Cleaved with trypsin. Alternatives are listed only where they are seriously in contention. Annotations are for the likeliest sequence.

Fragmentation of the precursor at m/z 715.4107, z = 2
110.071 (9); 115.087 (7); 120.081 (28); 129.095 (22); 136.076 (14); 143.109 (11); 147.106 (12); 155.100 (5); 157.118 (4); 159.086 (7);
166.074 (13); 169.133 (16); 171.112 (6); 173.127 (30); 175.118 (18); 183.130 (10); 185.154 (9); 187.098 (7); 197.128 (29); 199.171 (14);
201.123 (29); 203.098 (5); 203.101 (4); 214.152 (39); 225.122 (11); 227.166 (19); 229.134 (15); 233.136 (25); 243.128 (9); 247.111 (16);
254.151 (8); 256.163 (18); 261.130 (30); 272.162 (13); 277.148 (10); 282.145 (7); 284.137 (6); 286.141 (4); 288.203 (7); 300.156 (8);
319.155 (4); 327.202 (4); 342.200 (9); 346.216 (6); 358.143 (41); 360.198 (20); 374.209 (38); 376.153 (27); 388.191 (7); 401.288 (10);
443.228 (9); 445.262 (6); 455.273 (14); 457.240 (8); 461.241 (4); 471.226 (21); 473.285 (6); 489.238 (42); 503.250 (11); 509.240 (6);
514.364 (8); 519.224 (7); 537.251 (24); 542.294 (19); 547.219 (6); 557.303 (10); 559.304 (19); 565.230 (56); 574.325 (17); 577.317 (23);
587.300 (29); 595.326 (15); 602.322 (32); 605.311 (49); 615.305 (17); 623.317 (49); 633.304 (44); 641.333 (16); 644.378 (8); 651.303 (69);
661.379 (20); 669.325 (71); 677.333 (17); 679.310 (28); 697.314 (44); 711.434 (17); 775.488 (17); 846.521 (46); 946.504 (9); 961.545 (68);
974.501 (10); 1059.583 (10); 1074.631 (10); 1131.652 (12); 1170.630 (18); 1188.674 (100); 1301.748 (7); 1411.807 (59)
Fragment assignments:
175.118	y1+ +R
288.203	y2+ +L
401.288	y3+ +L
514.364	y4+ +I
775.488	y6+ +NF
846.521	y7+ +A
961.545	y8+ +D
1074.631	y9+ +L
1131.652	y10+ +G
1188.674	y11+ +G
1301.748	y12+ +L
225.122	b2-NH3+
282.145	b3-NH3+
214.152	a2+
286.141	internal GLD
300.156	internal LDA
120.081	imm F
Hits:
#1 QLGGLDANFILLR, confident, 99%
Modified residues: none; Chemical formula: C65H108N18O18; Calculated mass: 1428.8089 Da; Share of listed intensity explained: 21%; Cleavages seen: 11 of 12; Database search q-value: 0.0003; Order not fixed by the main ion series: N8-F9